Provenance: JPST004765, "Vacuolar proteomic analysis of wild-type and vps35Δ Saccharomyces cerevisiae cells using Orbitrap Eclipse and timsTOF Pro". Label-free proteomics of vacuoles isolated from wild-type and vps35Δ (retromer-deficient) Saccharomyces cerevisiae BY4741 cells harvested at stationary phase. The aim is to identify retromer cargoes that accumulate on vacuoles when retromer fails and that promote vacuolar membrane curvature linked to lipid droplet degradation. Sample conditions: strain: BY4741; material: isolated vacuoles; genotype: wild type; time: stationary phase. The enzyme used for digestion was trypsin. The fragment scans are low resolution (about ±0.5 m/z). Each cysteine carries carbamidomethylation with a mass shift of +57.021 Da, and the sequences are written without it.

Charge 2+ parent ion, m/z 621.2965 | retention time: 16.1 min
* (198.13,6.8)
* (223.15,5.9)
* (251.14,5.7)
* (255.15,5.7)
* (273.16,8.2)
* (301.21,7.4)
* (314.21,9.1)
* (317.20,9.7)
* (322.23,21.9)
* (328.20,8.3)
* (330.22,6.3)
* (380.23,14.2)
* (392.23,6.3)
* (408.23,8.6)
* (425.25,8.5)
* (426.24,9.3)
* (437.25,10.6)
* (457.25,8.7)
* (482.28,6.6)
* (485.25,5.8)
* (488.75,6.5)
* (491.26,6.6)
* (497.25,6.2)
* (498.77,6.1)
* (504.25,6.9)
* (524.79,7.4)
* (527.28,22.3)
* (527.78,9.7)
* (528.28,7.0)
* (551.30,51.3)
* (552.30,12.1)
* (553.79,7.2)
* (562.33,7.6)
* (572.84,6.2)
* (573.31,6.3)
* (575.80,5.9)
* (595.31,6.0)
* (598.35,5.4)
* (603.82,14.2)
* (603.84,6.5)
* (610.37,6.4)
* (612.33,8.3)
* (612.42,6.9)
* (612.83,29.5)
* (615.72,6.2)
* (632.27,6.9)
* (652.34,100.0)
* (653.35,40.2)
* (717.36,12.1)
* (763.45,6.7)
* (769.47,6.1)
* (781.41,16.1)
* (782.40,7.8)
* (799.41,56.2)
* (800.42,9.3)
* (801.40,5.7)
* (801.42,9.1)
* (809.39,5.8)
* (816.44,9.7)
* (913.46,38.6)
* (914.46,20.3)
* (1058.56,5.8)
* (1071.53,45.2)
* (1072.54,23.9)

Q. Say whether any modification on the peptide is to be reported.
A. No, none to report.

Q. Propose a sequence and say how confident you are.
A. GIGTNFTNDFR (high, 99%)

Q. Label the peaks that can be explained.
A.
mz,ion
301.21,a4
322.23,y2
425.25,b5-H2O
426.24,b5-NH3
437.25,y3
457.25,y7(2+)
527.28,y9-H2O(2+)
551.30,y4
552.30,y4 isotope
562.33,a6
573.31,b6-NH3
612.33,precursor-H2O(2+)
652.34,y5
653.35,y5 isotope
781.41,y6-H2O
799.41,y6
800.42,y6 isotope
913.46,y7
914.46,y7 isotope
1071.53,y9
1072.54,y9 isotope

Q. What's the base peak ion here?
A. m/z 652.34 is assigned as y5, that is, the last 5 residues (TNDFR), charge 1+.

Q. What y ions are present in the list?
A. y2, y3, y4, y5, y6, y7 and y9.

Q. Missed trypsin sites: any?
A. None.

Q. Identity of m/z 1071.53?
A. m/z 1071.53: y9, the last 9 residues (GTNFTNDFR), charge 1+.